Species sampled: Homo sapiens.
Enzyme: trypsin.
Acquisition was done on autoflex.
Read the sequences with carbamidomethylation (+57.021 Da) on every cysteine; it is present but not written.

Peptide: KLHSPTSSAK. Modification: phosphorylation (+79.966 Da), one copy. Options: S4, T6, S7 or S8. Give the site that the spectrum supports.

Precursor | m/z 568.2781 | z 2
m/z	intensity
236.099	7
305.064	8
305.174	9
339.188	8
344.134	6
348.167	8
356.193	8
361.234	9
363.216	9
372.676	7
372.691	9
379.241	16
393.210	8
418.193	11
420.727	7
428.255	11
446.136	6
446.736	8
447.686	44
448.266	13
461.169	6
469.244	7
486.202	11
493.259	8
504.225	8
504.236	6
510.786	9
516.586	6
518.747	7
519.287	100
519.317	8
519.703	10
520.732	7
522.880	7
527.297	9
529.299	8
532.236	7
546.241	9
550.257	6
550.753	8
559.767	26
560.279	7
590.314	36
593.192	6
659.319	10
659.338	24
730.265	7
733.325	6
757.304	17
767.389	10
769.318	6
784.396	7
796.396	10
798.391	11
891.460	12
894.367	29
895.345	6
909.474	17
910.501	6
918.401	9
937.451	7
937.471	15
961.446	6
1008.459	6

Evidence: y(5) at 493.259, b(4) at 546.241 and y(6) at 590.314. Fits S4. Does not fit T6. Supporting ion data: y(5) at 493.259, b(4) at 546.241 and y(6) at 590.314. Fit: S4, not S7. The observation of y(5) at 493.259, b(4) at 546.241 and y(6) at 590.314 is consistent with S4 and inconsistent with S8. The position is S4, as in KLHS[Phospho]PTSSAK.

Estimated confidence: 99%
Fragment matches:
int(HS[Phospho]): 305.064
b(3)-H2O: 361.234
b(6)++: 372.676
b(3): 379.241
y(8)++: 447.686
b(4)-H3PO4: 448.266
y(5): 493.259
y(9)++: 504.236
parent-H3PO4++: 519.287
b(4): 546.241
parent-NH3++: 559.767
y(6): 590.314
y(7)-H3PO4: 659.338
y(7): 757.304
y(8)-H3PO4: 796.396
b(9)-H3PO4: 891.460
y(8): 894.367
y(9)-H3PO4: 909.474
b(8): 918.401